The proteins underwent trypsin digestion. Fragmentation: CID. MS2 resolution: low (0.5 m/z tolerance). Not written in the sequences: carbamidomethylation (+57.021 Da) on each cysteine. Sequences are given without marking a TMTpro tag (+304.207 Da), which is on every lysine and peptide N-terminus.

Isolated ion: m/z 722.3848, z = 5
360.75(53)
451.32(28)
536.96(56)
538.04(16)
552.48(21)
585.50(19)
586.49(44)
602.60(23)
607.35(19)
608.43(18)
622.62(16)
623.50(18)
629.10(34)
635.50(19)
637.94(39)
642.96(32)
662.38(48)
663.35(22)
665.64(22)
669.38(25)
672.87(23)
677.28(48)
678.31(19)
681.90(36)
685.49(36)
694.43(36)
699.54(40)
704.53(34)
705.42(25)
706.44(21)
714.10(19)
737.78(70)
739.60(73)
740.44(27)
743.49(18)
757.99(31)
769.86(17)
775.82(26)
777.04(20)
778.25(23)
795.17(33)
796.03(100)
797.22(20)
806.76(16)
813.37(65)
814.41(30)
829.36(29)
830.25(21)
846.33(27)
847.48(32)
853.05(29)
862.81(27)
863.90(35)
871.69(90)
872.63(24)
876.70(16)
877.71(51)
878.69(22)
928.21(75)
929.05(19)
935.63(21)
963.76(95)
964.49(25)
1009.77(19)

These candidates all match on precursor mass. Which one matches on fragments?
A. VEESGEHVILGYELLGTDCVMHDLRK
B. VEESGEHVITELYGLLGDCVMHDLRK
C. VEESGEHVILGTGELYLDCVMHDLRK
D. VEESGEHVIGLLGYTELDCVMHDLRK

Selected: C, VEESGEHVILGTGELYLDCVMHDLRK. For the b and y ions, the match counts are 18 for A, 18 for B, 28 for C and 18 for D.

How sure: 0.99
Fragment annotation: {"y1": 451.32, "b7++": 536.96, "y6++": 552.48, "b8++": 586.49, "y2": 607.35, "b9++": 642.96, "b3": 662.38, "b3 13C": 663.35, "b10++": 699.54, "y16+++": 737.78, "y9++": 739.60, "y18+++": 813.37, "y19+++": 846.33, "b14++": 871.69, "b15++": 928.21, "b6": 935.63, "b23+++": 963.76, "b16++": 1009.77}